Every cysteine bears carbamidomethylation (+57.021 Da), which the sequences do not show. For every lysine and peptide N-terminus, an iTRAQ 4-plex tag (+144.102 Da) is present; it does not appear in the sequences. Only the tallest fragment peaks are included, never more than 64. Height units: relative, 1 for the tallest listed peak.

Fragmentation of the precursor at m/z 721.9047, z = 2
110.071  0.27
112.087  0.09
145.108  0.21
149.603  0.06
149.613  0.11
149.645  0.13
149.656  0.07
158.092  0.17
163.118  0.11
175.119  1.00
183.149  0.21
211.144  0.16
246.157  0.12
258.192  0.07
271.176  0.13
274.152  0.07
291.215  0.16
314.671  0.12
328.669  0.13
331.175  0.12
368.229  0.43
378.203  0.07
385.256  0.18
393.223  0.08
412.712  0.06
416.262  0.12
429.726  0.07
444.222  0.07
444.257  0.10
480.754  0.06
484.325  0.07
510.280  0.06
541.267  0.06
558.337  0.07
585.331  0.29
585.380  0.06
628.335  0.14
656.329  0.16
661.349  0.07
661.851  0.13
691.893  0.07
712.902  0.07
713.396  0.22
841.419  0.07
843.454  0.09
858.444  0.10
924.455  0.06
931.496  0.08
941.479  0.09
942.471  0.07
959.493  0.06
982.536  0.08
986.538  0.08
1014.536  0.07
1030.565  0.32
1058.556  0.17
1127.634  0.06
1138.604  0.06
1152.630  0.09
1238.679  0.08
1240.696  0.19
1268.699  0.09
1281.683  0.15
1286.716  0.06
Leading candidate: EGIREETVPLR [99%]
Calculated mass: 1441.8011 Da
Precursor error: -4.3 ppm
Bond coverage: 8 of 10
From protein: Proteasome subunit beta type-1 (Psmb1, O09061)
What each peak is:
y1 175.119
y3 385.256
y4 484.325
y7 843.454
y10^2+ 585.331
b1 274.152
b2 331.175
b3 444.257
b6 858.444
b6^2+ 429.726
b7 959.493
b8 1058.556
b10 1268.699
y1-NH3 158.092
y2-NH3 271.176
y3-NH3 368.229
y8-NH3 982.536
y10-NH3 1152.630
b6-NH3 841.419
b7-H2O 941.479
b7-NH3 942.471
a1 246.157
a3 416.262
a7 931.496
a8 1030.565
a10 1240.696
precursor-H2O^2+ 712.902
precursor-NH3^2+ 713.396
internal PL-CO 183.149
internal PL 211.144
immonium R-NH3 112.087
intact tag 145.108

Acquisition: The sample material stems from Mus musculus. Conditions of this sample: material: sperm; itraq mix: Cmtm4 knockout and wild type. Proteolysis was carried out with trypsin. These spectra were measured on Q Exactive.